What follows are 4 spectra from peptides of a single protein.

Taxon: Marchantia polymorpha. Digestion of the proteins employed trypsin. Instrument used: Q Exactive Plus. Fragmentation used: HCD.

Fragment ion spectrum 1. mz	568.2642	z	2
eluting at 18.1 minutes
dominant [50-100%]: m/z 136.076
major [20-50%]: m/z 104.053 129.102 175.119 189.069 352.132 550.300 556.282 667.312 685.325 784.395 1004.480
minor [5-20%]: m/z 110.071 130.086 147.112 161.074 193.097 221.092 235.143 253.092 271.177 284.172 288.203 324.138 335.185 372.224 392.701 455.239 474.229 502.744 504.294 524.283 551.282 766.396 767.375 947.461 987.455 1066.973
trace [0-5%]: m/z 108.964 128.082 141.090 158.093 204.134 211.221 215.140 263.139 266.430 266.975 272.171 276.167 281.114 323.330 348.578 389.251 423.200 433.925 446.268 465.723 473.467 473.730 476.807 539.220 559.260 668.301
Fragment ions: {"104.053": "Imm-M", "110.071": "Imm-H", "129.102": "y1-H2O", "130.086": "y1-NH3", "136.076": "Imm-Y", "147.112": "y1", "161.074": "a2", "189.069": "b2", "193.097": "internal-GY-CO", "221.092": "internal-GY", "235.143": "internal-YV-CO", "263.139": "internal-YV", "284.172": "y2", "324.138": "a3", "352.132": "b3", "392.701": "y7^2", "455.239": "y4", "465.723": "y8-NH3^2", "474.229": "y8^2", "502.744": "y9^2", "556.282": "y5", "559.260": "precursor-H2O^2", "667.312": "y6-H2O", "668.301": "y6-NH3", "685.325": "y6", "767.375": "y7-NH3", "784.395": "y7", "947.461": "y8", "987.455": "y9-NH3", "1004.480": "y9"}
Top hit: MGYVETGNHK
P(correct): 99%

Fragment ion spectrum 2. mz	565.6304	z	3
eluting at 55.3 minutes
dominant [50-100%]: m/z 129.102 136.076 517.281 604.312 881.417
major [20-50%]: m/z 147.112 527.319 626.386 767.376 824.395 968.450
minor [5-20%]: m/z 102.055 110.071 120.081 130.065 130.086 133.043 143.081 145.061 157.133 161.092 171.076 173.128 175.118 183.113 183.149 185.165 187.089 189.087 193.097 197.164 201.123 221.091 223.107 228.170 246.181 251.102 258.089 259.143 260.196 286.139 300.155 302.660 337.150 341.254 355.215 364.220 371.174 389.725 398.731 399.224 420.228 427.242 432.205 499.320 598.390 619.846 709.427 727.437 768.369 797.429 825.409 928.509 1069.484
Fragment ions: {"102.055": "Imm-E", "129.102": "y1-H2O", "130.086": "y1-NH3", "133.043": "Imm-C(cam)", "136.076": "Imm-Y", "145.061": "internal-SG", "147.112": "y1", "161.092": "internal-TS-CO", "171.076": "internal-TS-H2O", "173.128": "internal-VT-CO", "183.113": "internal-VT-H2O", "189.087": "internal-TS", "193.097": "internal-GY-CO", "201.123": "internal-VT", "221.091": "internal-GY", "223.107": "internal-YS-CO", "228.170": "b2", "251.102": "internal-YS", "258.089": "internal-PC[Carbamidomethyl]", "259.143": "y4^2", "260.196": "y2", "286.139": "internal-GEV", "300.155": "internal-IGE", "302.660": "y5^2", "341.254": "b3", "355.215": "b7-H2O^2", "364.220": "b7^2", "371.174": "internal-PC[Carbamidomethyl]L", "398.731": "b8-H2O^2", "399.224": "b8-NH3^2", "420.228": "y3", "427.242": "b9-H2O^2", "432.205": "y8-H2O^2", "499.320": "a5", "517.281": "y4", "527.319": "b5", "598.390": "a6", "604.312": "y5", "626.386": "b6", "709.427": "b7-H2O", "727.437": "b7", "767.376": "y6", "824.395": "y7", "881.417": "y8", "928.509": "b10", "968.450": "y9"}
Top hit: KVIGEVTSGGYSPC[Carbamidomethyl]LK
P(correct): 99%

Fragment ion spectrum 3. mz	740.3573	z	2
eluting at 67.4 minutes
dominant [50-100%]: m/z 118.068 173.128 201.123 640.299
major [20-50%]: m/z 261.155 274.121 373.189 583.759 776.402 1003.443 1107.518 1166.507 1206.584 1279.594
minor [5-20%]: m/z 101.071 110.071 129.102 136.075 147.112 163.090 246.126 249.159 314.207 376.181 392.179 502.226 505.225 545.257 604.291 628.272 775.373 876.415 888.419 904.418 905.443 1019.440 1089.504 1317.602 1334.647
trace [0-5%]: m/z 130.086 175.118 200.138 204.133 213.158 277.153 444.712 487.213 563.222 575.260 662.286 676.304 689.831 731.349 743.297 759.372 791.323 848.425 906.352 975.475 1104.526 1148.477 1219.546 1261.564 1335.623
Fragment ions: {"110.071": "Imm-H", "129.102": "y1-H2O", "130.086": "y1-NH3", "136.075": "Imm-Y", "147.112": "y1", "173.128": "a2", "201.123": "b2", "204.133": "y2", "213.158": "internal-VL", "249.159": "internal-LY-CO", "261.155": "y3", "277.153": "internal-LY", "314.207": "b3", "376.181": "y4", "392.179": "internal-LYD", "444.712": "y8^2", "487.213": "y5-H2O", "502.226": "y9^2", "505.225": "y5", "563.222": "internal-YDFH", "583.759": "y10^2", "604.291": "y6", "640.299": "y11^2", "689.831": "y12^2", "731.349": "precursor-H2O^2", "848.425": "a7", "876.415": "b7", "888.419": "y8", "1003.443": "y9", "1104.526": "b9", "1166.507": "y10", "1279.594": "y11"}
Top hit: TVLYDFHVEN[Deamidated]GGK
P(correct): 99%

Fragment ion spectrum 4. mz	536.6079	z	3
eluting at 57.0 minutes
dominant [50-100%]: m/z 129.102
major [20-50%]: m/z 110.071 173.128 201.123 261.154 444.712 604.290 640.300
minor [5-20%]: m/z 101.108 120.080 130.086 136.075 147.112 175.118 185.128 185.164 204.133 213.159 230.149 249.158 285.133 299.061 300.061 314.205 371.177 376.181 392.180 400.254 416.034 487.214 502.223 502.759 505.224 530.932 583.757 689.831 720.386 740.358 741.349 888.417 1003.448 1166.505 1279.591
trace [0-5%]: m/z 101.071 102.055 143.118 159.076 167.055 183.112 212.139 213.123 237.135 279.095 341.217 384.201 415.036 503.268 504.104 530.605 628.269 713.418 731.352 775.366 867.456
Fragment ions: {"101.108": "a1", "102.055": "Imm-E", "110.071": "Imm-H", "120.080": "Imm-F", "129.102": "y1-H2O", "130.086": "y1-NH3", "136.075": "Imm-Y", "147.112": "y1", "173.128": "internal-TV-CO", "183.112": "internal-TV-H2O", "185.164": "internal-VL-CO", "201.123": "internal-TV", "204.133": "y2", "212.139": "b2-H2O", "213.123": "b2-NH3", "213.159": "internal-VL", "230.149": "b2", "237.135": "internal-HV", "261.154": "y3", "279.095": "internal-YD", "285.133": "internal-FH", "314.205": "internal-TVL", "371.177": "y7^2", "376.181": "y4", "384.201": "internal-FHV", "392.180": "internal-LYD", "444.712": "y8^2", "487.214": "y5-H2O", "502.223": "y9^2", "502.759": "b8^2", "505.224": "y5", "530.605": "precursor-H2O^3", "530.932": "precursor-NH3^3", "583.757": "y10^2", "604.290": "y6", "640.300": "y11^2", "689.831": "y12^2", "720.386": "b6", "731.352": "b13^2", "740.358": "y13^2", "741.349": "y7", "867.456": "b7", "888.417": "y8", "1003.448": "y9", "1166.505": "y10", "1279.591": "y11"}
Top hit: KTVLYDFHVEN[Deamidated]GGK
P(correct): 99%

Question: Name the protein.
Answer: Aminomethyltransferase, mitochondrial (AXG93_1474s1190, A0A176WBQ4).

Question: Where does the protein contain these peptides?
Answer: KTVLYDFHVENGGK (465-478), TVLYDFHVENGGK (466-478), KVIGEVTSGGYSPCLK (774-789), MGYVETGNHK (794-803).

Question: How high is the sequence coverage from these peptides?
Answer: 40 of 835 residues, which is 5%.